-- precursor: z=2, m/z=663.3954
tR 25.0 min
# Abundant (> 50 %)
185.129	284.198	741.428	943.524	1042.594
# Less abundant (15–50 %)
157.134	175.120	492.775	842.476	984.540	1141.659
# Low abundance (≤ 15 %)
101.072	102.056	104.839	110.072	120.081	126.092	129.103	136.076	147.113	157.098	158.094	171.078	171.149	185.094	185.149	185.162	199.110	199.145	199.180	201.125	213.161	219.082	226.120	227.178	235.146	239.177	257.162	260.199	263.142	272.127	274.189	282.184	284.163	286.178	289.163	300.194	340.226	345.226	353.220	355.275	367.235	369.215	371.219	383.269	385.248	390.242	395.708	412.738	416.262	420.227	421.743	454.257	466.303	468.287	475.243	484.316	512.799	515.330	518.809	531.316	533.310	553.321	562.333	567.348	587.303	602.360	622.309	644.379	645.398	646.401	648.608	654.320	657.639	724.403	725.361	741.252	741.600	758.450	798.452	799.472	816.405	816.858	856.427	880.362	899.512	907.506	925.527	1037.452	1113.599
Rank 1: AIVVTTPEVAAVR (prob. 99%)
Error: +3.6 ppm | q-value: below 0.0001 | Source protein: Septum site-determining protein MinD (SAMN02745219_01489, A0A1M6FJB3) | Order not fixed by the main ion series: A1-I2
Fragment assignments:
175.120,y_1
274.189,y_2
345.226,y_3
416.262,y_4
515.330,y_5
644.379,y_6
741.428,y_7
371.219,y_7++
842.476,y_8
421.743,y_8++
943.524,y_9
1042.594,y_10
1141.659,y_11
185.129,b_2
284.198,b_3
383.269,b_4
484.316,b_5
158.094,y_1-NH3
257.162,y_2-NH3
724.403,y_7-NH3
412.738,y_8-H2O++
925.527,y_9-H2O
512.799,y_10-H2O++
562.333,y_11-H2O++
466.303,b_5-H2O
567.348,b_6-H2O
157.134,a_2
171.149,int VV-CO
199.110,int TP
199.145,int VV
201.125,int VT
213.161,int IV
282.184,int VVT-H2O
300.194,int VVT
102.056,imm. E

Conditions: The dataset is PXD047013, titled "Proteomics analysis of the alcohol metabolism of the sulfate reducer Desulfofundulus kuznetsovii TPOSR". In terms of species, the sample is from Desulfofundulus sp. TPOSR. Experimental condition: strain: TPOSR (DSM 110707); genome: GCF_011393055.1; material: cells; treatment: lactate (20 mM) as electron donor; time: mid-exponential phase. Enzyme: trypsin. Instrument: Orbitrap Exploris 480; fragmentation: HCD.